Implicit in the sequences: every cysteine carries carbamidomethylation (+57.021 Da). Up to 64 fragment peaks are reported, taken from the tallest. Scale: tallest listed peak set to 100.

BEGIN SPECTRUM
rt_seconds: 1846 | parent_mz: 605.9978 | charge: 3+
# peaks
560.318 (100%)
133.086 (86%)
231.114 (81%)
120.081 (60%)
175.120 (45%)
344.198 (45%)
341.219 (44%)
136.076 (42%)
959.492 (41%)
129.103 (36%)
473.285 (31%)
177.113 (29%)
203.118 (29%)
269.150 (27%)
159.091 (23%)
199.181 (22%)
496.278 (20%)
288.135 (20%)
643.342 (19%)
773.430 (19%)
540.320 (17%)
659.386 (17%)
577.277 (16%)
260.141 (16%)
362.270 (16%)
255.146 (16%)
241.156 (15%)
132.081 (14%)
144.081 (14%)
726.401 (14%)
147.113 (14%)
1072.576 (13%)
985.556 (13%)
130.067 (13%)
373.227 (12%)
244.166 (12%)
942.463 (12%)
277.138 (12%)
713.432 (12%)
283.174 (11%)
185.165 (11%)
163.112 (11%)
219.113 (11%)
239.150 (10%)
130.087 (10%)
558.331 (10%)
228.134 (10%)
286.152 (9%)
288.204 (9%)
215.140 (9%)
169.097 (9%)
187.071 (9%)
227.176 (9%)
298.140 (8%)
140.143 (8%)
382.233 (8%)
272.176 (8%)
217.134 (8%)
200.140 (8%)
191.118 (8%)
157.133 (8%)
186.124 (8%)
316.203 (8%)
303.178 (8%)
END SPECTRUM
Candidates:
1. [+26.0157]-IEINFPAEYPFKPPK, 0.90
Modifications: an acetaldehyde adduct on the N-terminus
Theoretical neutral mass: 1814.9607 Da
Precursor mass error: +6.0 ppm
Explained intensity: 26%
Backbone bonds with an ion: 8 of 14
Measured neutral mass: 1814.972 Da
Ion assignments: 120.081: Imm-F; 129.103: y1-H2O+; 130.087: y1-NH3+; 136.076: Imm-Y; 147.113: y1+; 241.156: a2+; 244.166: y2+; 269.150: b2+; 298.140: internal-PAE; 341.219: y3+; 373.227: internal-PFK; 382.233: b3+; 496.278: b4+; 643.342: b5+; 713.432: y6+

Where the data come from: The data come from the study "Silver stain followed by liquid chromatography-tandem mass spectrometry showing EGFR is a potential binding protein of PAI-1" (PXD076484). Sampled organism(s): Homo sapiens. Experimental condition: strain: Panc-1; material: pancreatic ductal adenocarcinoma cells; treatment: pull-down with bait Flag-PAI-1; extract: anti-Flag immunoprecipitate. Cleaved with trypsin. Peptides were fragmented with HCD and the spectra were recorded on Q Exactive Plus.